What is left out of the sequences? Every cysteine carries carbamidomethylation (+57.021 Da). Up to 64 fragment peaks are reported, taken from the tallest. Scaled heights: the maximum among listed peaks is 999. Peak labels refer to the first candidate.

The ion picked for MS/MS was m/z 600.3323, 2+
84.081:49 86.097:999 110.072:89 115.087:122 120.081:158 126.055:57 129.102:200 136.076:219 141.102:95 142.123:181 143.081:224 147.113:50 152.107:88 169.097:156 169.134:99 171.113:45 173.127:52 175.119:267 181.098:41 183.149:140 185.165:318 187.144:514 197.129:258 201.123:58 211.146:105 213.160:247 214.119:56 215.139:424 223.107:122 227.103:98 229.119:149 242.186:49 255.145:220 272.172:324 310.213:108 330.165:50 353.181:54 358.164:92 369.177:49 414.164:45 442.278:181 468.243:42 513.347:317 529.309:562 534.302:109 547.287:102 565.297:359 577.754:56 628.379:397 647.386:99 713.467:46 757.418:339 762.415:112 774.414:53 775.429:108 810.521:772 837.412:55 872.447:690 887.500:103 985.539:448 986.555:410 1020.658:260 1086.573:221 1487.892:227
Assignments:
* 86.10 = immonium L/I
* 872.45 = y8
* 529.31 = y5
* 187.14 = a2
* 985.54 = y9
* 215.14 = b2
* 628.38 = y6
* 757.42 = y7
* 272.17 = y2
* 175.12 = y1
* 197.13 = b2-H2O
* 1086.57 = y10
* 255.15 = y2-NH3
* 442.28 = y4
* 229.12 = int LD
* 183.15 = int LP-CO
* 310.21 = b3-H2O
* 211.15 = int LP
* 358.16 = int LDE
* 201.12 = int LD-CO
* 330.17 = int TLD
* 171.11 = int GL
Interpretation: LTLDEVSGLPR [99%]
Matched intensity: 52% | Cleavages seen: 9 of 10 | Measured neutral mass: 1198.650 Da | Residues whose order the peaks leave open: G8-L9

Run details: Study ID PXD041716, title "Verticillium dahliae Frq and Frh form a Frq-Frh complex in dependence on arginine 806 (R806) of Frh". Source species: Verticillium dahliae JR2. Conditions of this sample: strain: JR2; material: mycelium; medium: simulated xylem medium; time: 2 days; extract: GFP pull-down eluate. Digestion: trypsin. The instrument was Q Exactive HF. Charge deconvolution was applied to those fragments whose charge was readable.